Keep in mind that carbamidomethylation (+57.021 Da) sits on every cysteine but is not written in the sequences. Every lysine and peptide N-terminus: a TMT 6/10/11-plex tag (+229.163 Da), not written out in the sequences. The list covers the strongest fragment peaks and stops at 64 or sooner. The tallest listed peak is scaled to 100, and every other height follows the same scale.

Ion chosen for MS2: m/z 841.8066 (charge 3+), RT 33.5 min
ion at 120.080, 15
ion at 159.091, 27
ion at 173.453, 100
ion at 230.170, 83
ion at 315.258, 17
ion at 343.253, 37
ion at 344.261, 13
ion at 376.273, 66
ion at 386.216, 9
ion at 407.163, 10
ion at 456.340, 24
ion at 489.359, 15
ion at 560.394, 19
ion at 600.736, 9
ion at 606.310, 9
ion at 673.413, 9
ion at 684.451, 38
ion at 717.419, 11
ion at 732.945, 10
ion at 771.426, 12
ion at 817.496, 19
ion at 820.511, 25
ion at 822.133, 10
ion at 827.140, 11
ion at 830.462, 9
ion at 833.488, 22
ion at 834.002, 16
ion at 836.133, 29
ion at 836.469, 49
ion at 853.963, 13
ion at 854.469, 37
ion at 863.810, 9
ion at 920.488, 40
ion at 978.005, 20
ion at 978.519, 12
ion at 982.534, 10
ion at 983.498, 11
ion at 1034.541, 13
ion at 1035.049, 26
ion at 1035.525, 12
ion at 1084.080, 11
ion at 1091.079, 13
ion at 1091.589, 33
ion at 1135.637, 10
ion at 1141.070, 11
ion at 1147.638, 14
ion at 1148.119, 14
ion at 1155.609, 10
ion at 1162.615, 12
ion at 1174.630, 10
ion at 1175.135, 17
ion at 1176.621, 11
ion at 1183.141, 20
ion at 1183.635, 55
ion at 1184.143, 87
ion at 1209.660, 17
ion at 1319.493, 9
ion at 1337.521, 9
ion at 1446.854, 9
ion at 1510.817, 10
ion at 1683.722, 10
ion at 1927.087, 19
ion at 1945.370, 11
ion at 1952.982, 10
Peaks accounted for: 376.273: y1 +K, 489.359: y2 +L, 560.394: y3 +A, 817.496: y5 +QE, 920.488: y15++, 978.005: y16++ +D, 1034.541: y17++ +L, 1091.079: y18++ +L, 343.253: b1 +L, 456.340: b2 +L, 684.451: b4 +LD, 315.258: a1, 836.133: prec-NH3+++, 230.170: cleaved tag, 836.469: prec-NH3+++ isotope, 1035.049: y17++ isotope
Ranked matches:
  LLLDTAGTTILNNDQEALK, carrying a sodium ion in place of a proton (+21.982 Da) at an undetermined site (prob. 0.40)
  none of these (prob. 0.60)
Measured neutral mass: 2522.398 Da

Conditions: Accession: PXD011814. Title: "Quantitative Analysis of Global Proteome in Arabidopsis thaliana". This one is from Arabidopsis thaliana. Liquid nitrogen grinding, urea lysis, TCA precipitation, trypsin digestion, TMT 6-plex labelling, high pH RP-HPLC into 18 fractions, nanoLC-MS/MS on Q Exactive with EASY-nLC 1000. Conditions of this sample: material: seedling. Enzyme used for proteolysis: trypsin. Mass spectrometer: Q Exactive. Fragmentation method: HCD.